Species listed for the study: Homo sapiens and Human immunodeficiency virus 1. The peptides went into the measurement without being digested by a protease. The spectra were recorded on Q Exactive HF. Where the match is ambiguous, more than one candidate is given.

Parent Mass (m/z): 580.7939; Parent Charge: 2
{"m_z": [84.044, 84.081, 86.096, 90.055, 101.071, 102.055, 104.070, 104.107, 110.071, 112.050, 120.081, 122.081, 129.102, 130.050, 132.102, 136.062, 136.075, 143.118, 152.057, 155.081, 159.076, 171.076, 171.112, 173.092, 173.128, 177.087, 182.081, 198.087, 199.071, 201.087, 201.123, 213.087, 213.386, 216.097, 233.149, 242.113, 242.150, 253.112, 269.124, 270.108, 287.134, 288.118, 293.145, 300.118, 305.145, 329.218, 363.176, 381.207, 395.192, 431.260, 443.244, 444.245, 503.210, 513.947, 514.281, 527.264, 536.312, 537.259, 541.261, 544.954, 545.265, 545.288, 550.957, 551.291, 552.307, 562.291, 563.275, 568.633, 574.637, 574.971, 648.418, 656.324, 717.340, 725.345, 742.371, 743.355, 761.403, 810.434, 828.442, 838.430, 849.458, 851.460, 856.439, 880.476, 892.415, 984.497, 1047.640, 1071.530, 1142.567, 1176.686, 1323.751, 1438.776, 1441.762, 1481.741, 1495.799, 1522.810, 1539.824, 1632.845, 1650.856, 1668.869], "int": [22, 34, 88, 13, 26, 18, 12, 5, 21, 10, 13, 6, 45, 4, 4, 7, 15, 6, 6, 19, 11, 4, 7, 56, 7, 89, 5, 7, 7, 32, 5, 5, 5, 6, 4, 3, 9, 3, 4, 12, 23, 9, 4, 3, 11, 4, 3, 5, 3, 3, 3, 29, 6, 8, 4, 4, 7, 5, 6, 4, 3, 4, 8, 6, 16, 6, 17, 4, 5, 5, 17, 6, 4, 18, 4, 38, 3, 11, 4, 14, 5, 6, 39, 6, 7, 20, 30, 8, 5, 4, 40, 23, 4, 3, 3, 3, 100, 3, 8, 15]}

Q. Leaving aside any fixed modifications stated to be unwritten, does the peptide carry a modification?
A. No, there is none to report.

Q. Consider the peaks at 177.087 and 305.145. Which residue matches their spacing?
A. Observed difference: 128.058. Matching residue: glutamine (Q). Residue mass: 128.059.

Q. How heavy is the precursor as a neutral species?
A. The expression (m/z − 1.00728) × 2 evaluates to 1159.573 Da.

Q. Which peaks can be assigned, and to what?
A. 90.055 is y1 +A; 177.087 is y2 +S; 305.145 is y3 +Q; 717.340 is y7; 329.218 is b3 +KSI; 444.245 is b4 +D; 656.324 is b6 +PD; 743.355 is b7 +S; 856.439 is b8 +I; 984.497 is b9 +Q; 1071.530 is b10 +S; 159.076 is y2-H2O; 287.134 is y3-H2O; 288.118 is y3-NH3; 725.345 is b7-H2O; 363.176 is b7-H2O²⁺; 838.430 is b8-H2O; 527.264 is b10-H2O²⁺; 828.442 is a8; 300.118 is PDS internal; 541.261 is PDSIQ internal; 84.044 is immonium Q-NH3; 84.081 is immonium K-NH3; 86.096 is immonium L/I; 101.071 is immonium Q

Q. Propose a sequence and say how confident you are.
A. KSIDPDSIQSA
Confidence: 0.99
Other possibilities: none in contention

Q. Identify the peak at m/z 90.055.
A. The peak at m/z 90.055 belongs to y1, i.e. the last residue (A), charge 1+.

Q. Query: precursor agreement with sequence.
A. The computed m/z is 580.7933; the error is therefore +1.0 ppm.

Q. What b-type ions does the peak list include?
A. b3, b4, b6, b7, b8, b9 and b10.